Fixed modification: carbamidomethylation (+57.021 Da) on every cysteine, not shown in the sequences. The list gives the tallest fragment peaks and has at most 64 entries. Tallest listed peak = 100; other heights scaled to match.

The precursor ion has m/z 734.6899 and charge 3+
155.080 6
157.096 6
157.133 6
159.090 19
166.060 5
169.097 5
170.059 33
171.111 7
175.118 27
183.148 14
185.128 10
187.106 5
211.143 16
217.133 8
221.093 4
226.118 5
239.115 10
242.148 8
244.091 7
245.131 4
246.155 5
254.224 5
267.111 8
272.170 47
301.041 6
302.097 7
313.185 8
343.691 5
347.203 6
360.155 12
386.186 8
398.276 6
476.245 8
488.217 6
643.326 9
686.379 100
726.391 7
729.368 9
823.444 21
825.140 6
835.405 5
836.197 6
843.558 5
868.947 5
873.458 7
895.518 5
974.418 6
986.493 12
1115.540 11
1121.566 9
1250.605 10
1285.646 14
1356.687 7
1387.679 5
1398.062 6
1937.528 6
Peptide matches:
#1 WPFDQATAGLEYHPIETAR, probability 99%
Modifications: none; Precursor mass error: -2.9 ppm; Bonds covered: 12 of 18; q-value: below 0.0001; Protein match: Putative Vitamin B12 transporter BtuB (NITMOv2_1830, A0A0K2GBC1); Measured neutral mass: 2201.048 Da; Residues the ladder does not order: W1-A6, P14-I15
Ion assignments:
155.080 6 ?
157.096 6 ?
157.133 6 ?
159.090 19 Imm-W
166.060 5 ?
169.097 5 ?
170.059 33 ?
171.111 7 internal GL
175.118 27 y1
183.148 14 internal PI-CO
185.128 10 ?
187.106 5 ?
211.143 16 internal PI
217.133 8 ?
221.093 4 ?
226.118 5 ?
239.115 10 ?
242.148 8 internal AGL
244.091 7 internal DQ
245.131 4 ?
246.155 5 y2
254.224 5 ?
267.111 8 ?
272.170 47 ?
301.041 6 ?
302.097 7 ?
313.185 8 ?
343.691 5 y6^2
347.203 6 y3
360.155 12 internal PFD
386.186 8 ?
398.276 6 ?
476.245 8 y4
488.217 6 ?
643.326 9 y11^2
686.379 100 y6
726.391 7 ?
729.368 9 y13^2
823.444 21 y7
825.140 6 ?
835.405 5 ?
836.197 6 ?
843.558 5 ?
868.947 5 ?
873.458 7 ?
895.518 5 ?
974.418 6 b9
986.493 12 y8
1115.540 11 y9
1121.566 9 ?
1250.605 10 ?
1285.646 14 y11
1356.687 7 y12
1387.679 5 ?
1398.062 6 ?
1937.528 6 ?

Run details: Sample from Nitrospira moscoviensis. Sample conditions: run type: fraction series; strain: M-1; genome: NZ_CP011801.1; material: cells; medium: NOB mineral salts medium with nitrite; setting: membrane bioreactor, steady state; extract: soluble protein fraction, high pH reversed-phase fractionated; fraction: high pH fraction 8. Protein digestion was performed with trypsin. Instrument: Q Exactive.